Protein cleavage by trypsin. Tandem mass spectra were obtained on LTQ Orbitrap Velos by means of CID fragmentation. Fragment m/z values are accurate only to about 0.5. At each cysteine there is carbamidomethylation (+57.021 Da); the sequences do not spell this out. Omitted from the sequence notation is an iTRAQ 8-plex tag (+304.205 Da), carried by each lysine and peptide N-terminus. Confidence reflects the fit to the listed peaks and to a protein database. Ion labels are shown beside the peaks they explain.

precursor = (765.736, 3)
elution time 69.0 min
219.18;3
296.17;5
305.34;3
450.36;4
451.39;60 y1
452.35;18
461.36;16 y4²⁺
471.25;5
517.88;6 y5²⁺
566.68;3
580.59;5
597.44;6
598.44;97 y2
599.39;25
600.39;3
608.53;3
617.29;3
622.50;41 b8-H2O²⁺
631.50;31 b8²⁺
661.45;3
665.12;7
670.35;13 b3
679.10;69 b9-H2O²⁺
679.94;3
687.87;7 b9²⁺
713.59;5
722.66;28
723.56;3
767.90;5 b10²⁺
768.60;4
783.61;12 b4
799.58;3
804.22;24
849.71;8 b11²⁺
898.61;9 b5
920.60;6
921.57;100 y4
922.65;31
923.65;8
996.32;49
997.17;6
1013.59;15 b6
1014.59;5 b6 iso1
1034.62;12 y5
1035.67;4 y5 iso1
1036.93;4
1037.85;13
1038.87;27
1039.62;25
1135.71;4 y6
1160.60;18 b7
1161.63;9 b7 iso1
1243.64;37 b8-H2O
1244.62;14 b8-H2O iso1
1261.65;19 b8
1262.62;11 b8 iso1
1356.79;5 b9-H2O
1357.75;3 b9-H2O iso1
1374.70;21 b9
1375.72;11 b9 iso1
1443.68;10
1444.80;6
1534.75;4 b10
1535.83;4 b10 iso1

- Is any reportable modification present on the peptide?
  No, nothing to report.

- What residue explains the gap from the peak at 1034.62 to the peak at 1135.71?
  Observed difference: 101.09. Matching residue: threonine (T). Residue mass: 101.05.

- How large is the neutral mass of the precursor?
  2294.186 Da, from (m/z − 1.00728) × 3.

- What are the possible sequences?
  FFALDDFTICYFK
How sure: 0.99
Other candidates: n/a

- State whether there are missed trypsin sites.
  Missed sites: 0.